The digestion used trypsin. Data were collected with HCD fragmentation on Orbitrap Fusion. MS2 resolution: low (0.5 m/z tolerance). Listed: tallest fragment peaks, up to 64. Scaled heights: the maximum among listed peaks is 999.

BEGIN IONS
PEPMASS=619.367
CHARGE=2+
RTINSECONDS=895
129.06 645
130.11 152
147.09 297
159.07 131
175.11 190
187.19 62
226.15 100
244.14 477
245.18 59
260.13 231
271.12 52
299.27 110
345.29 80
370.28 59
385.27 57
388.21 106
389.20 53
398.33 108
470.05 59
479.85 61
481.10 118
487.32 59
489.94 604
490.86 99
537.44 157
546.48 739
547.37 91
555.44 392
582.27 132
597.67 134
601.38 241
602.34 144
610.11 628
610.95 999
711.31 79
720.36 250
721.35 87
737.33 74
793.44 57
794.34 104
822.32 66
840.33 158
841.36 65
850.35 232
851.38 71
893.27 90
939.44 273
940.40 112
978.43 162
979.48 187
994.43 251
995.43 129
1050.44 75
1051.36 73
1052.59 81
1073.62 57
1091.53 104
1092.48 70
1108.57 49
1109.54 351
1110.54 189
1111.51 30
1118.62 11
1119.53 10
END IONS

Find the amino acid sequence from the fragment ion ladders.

Converting the precursor at m/z 619.367 (2+) to neutral mass gives 1236.719 Da.

Beginning at water plus a proton (19.018), read the y ions from the C-terminus:
y1 147.09: +128.07 = K/Q
y2 260.13: +113.04 = L/I
y3 388.21: +128.08 = K/Q
y5 582.27: +194.06 = a gap (could be G + H, or P + P, in either order)
y6 711.31: +129.04 = E
y7 840.33: +129.02 = E
y8 939.44: +99.11 = V
y9 1052.59: +113.15 = L/I
y10 1109.54: +56.95 = G
Difference between MH+ and the last y ion: 128.19 = K/Q

b series, reading in from the N-terminus, initial value a proton (1.007):
b 299.27: +298.26 = residues not identified by this step
b 398.33: +99.06 = V
b 850.35: +452.02 = residues not identified by this step
b 978.43: +128.08 = K/Q
b 1091.53: +113.10 = L/I
From the final b ion to the whole peptide (MH+ minus water): 128.19 = K/Q

From these steps alone: (K/Q)GLVEE<194.06>(K/Q)L(K/Q). L = Leu or Ile.

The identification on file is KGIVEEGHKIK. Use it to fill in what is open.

GH accounts for the 194.06 gap (calc. 194.080).
The peptide's calculated mass is 1236.719 Da.

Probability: 0.99
Ions assigned:
| m/z | ion |
|---|---|
| 129.06 | y1-H2O |
| 147.09 | y1 |
| 260.13 | y2 |
| 271.12 | a3 |
| 299.27 | b3 |
| 388.21 | y3 |
| 398.33 | b4 |
| 489.94 | b9++ |
| 546.48 | b10++ or y10-H2O++ |
| 555.44 | y10++ |
| 582.27 | y5 |
| 610.11 | p-H2O++ |
| 711.31 | y6 |
| 840.33 | y7 |
| 841.36 | y7 isotope |
| 850.35 | b8 |
| 851.38 | b8 isotope |
| 939.44 | y8 |
| 940.40 | y8 isotope |
| 978.43 | b9 |
| 1052.59 | y9 |
| 1073.62 | b10-H2O |
| 1091.53 | b10 |
| 1109.54 | y10 |
| 1110.54 | y10 isotope |